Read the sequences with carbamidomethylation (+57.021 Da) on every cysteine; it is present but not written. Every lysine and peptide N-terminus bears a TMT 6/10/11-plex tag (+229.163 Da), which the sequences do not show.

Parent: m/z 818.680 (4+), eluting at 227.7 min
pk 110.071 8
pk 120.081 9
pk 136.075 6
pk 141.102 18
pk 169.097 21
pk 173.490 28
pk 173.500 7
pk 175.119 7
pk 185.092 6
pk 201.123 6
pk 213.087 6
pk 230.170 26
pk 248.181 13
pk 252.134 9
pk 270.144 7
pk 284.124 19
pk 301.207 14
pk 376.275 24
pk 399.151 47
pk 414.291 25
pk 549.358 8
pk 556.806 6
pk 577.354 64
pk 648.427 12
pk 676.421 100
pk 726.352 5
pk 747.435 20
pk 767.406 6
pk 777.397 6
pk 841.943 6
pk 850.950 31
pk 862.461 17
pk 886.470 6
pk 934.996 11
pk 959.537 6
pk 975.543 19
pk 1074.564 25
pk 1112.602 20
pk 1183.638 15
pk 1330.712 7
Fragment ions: 110.071 H immonium, 120.081 F immonium, 136.075 Y immonium, 141.102 internal PA-CO, 169.097 internal PA, 175.119 y1, 185.092 internal DP-CO, 201.123 internal TV, 213.087 internal DP, 230.170 cleaved tag, 252.134 internal PAT-H2O, 270.144 internal PAT, 284.124 internal PAD, 301.207 b1, 399.151 internal PADD, 414.291 b2, 549.358 a3, 556.806 y10++, 577.354 b3, 648.427 a4, 676.421 b4, 747.435 y7, 841.943 y16-H2O++, 850.950 y16++, 862.461 y8, 886.470 y17++, 934.996 y18++, 959.537 b7, 975.543 y9, 1074.564 b8, 1112.602 y10, 1183.638 y11, 1330.712 y12
Best match: AIYVPADDLTDPAPATTFAHLDATTVLSR
Probability: 99%
Other contenders: none in contention
PTMs: only the fixed ones | Chemical formula: C144[13C]4H232N35[15N]O47 | Calculated monoisotopic mass: 3270.6975 Da | Share of listed intensity explained: 87% | Backbone bonds with an ion: 16 of 28 | Measured neutral mass: 3270.691 Da | Specificity: one end was not made by the enzyme | Order taken from the database: P5-D7, L9-D11, P14-T17, A23-S28

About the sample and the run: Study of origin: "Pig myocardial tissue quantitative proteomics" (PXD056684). Sampled organism(s): Sus scrofa domesticus. Sample conditions: strain: Large White; material: myocardial tissue. The peptides result from digestion with trypsin. Instrument used: Orbitrap Fusion. Fragmentation used: HCD.